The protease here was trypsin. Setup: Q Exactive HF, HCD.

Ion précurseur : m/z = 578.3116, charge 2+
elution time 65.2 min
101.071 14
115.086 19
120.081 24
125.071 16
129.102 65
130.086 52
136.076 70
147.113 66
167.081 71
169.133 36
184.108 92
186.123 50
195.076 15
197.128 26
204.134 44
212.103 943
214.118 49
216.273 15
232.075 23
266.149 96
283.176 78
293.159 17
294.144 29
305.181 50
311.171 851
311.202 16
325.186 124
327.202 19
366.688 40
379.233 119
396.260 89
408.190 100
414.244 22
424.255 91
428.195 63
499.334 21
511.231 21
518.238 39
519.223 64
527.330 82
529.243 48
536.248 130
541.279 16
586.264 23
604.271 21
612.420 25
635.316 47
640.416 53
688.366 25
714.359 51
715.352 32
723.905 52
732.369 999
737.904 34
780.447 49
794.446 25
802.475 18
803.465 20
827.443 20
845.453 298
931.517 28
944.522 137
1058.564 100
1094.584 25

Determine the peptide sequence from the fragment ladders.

For the precursor at m/z 578.3116 in charge state 2+, the neutral mass is 1154.609 Da.

y series from the C-terminal end, starting value H2O + H+ (19.018):
y1 147.113: +128.095 = K
y2 204.134: +57.021 = G
y3 305.181: +101.047 = T
y4 408.190: +103.009 = C
y5 536.248: +128.058 = Q
y6 635.316: +99.068 = V
y7 732.369: +97.053 = P
y8 845.453: +113.084 = L/I
y9 944.522: +99.069 = V
y10 1058.564: +114.042 = N
Final y -> MH+: 97.05 = P

b ions in order from the N-terminus, measured from a proton (1.007):
b2 212.103: +211.096 = a gap (could be N + P, in either order)
b3 311.171: +99.068 = V
b4 424.255: +113.084 = L/I

The peptide assignment is PNVLPVQCTGK, for which the calculated mass is 1154.612 Da. Caveat: nothing in these steps tells L from I.

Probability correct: 0.99
Assigned peaks: 101.07 = immonium Q | 129.10 = y1-18 | 130.09 = y1-17 | 147.11 = y1 | 169.13 = int PV-28 | 184.11 = a2 | 186.12 = y2-18 | 195.08 = b2-17 | 197.13 = int PV | 204.13 = y2 | 212.10 = b2 | 214.12 = int NV | 232.08 = int QC | 283.18 = a3 | 293.16 = b3-18 | 294.14 = b3-17 | 305.18 = y3 | 311.17 = b3 | 325.19 = int PVQ | 327.20 = int NVL | 366.69 = y7^2+ | 396.26 = a4 | 408.19 = y4 | 424.26 = b4 | 428.20 = int PVQC | 518.24 = y5-18 | 519.22 = y5-17 | 529.24 = int PVQCT | 536.25 = y5 | 586.26 = int PVQCTG | 635.32 = y6 | 714.36 = y7-18 | 732.37 = y7 | 827.44 = y8-18 | 845.45 = y8 | 944.52 = y9 | 1058.56 = y10